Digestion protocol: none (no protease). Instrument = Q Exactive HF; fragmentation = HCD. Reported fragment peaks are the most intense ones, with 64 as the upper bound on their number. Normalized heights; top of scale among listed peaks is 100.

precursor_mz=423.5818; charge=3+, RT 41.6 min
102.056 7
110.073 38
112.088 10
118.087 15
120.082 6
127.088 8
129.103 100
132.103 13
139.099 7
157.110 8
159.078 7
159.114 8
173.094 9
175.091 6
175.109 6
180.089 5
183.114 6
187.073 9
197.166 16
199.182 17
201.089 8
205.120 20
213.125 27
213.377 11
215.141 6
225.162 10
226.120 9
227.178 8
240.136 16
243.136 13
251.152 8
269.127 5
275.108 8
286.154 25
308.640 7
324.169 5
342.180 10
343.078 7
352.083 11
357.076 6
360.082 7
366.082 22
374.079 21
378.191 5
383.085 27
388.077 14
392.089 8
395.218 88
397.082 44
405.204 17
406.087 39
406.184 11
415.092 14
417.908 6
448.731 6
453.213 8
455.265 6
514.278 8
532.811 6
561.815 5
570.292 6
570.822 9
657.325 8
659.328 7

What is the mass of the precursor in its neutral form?
Neutral mass = 3 × (m/z − 1.00728) = 1267.724 Da.

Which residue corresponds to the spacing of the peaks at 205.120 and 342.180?
It works out to 137.060, which fits histidine (H) (residue mass 137.059).

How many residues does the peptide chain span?
Length: 11 residues.

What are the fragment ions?
- y1 +V, 118.087
- y2 +S, 205.120
- y3 +H, 342.180
- y4 +L, 455.265
- y5 +D, 570.292
- y6 +S, 657.325
- y9++ +LEK, 514.278
- y10++ +L, 570.822
- b9++, 532.811
- y3-H2O, 324.169
- y8-H2O++, 448.731
- y10-H2O++, 561.815
- b2-NH3, 225.162
- p-NH3+++, 417.908
- imm E, 102.056
- imm H, 110.073

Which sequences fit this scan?
KLLEKSDLHSV
P(correct): 99%
Close rivals: none

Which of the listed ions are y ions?
y1, y2, y3, y4, y5, y6, y9 and y10.